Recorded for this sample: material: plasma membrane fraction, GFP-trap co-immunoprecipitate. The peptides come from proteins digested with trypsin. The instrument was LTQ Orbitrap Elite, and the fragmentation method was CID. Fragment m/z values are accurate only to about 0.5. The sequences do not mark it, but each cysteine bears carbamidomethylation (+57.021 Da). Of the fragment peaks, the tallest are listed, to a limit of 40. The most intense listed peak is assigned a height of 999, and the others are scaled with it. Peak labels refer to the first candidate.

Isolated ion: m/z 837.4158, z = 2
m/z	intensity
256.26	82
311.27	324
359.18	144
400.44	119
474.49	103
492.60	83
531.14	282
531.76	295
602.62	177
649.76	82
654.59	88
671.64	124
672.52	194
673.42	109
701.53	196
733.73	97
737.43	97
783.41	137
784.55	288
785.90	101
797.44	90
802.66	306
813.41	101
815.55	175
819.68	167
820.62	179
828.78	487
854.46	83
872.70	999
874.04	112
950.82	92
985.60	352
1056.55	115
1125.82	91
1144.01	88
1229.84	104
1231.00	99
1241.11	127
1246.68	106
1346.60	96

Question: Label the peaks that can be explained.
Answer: {"y3": 359.18, "y4": 474.49, "y6": 602.62, "y7": 701.53, "y8": 815.55, "y9": 872.70, "y10": 985.60, "y11": 1056.55, "y12": 1246.68, "b7": 802.66, "y8-H2O": 797.44, "y9-H2O": 854.46, "b3-H2O": 311.27, "b6-H2O": 671.64, "b6-NH3": 672.52, "b7-H2O": 784.55, "b11-H2O": 1125.82, "a4": 400.44, "p-H2O(2+)": 828.78, "b6-NH3 isotope": 673.42}

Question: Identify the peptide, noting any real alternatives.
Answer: EQAVW[Trp->Kynurenin]ALGNVAGDSPR
Est. probability: 90%